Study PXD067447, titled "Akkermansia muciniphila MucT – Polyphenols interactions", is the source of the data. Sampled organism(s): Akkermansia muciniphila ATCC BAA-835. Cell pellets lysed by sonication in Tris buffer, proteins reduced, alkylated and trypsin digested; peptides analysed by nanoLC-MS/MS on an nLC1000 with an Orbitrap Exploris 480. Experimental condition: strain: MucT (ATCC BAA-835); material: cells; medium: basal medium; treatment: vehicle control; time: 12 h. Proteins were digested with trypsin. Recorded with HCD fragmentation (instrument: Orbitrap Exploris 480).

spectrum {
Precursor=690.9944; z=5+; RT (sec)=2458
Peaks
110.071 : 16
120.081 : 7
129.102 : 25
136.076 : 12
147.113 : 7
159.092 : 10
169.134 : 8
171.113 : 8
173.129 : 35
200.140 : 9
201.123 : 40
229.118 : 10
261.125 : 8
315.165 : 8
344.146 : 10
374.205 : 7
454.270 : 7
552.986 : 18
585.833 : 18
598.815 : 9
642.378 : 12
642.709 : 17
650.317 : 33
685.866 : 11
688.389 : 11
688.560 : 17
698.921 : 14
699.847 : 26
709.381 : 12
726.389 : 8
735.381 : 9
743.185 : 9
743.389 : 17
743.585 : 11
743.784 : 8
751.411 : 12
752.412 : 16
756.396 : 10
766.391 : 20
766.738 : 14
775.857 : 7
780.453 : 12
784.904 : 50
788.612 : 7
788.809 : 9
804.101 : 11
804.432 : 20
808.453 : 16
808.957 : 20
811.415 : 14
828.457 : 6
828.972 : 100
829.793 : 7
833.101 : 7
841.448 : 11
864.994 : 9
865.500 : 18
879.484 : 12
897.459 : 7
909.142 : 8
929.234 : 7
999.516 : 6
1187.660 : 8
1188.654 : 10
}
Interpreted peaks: {"y7": 865.50, "y10++": 585.83, "y11++": 642.38, "y12++": 698.92, "y13++": 780.45, "y14++": 828.97, "y14+++": 552.99, "b2": 201.12, "b8": 897.46, "b11++": 598.82, "b12++": 650.32, "b13++": 699.85, "b14++": 756.40, "b15++": 784.90, "b16++": 841.45, "a2": 173.13, "internal LG": 171.11, "internal LD": 229.12, "internal PY": 261.13, "internal IPY": 374.21, "immonium H": 110.07, "immonium Y": 136.08}
Best candidate: SLTHLHHALDACVLGLIPYIIPAHHNGLLRR (90%)
PTMs: none; Chemical formula: C157H252N48O38S; Mass error: +10.8 ppm; Matched intensity: 50%; Bond coverage: 14 of 30; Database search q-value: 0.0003; From protein: HNH Cas9-type domain-containing protein (Amuc_2010, B2UP49); Protein positions: 827-857; Neutral mass: 3449.936 Da; Residues the ladder does not order: S1-L2, T3-A8, L9-A11, P22-H24, H25-R31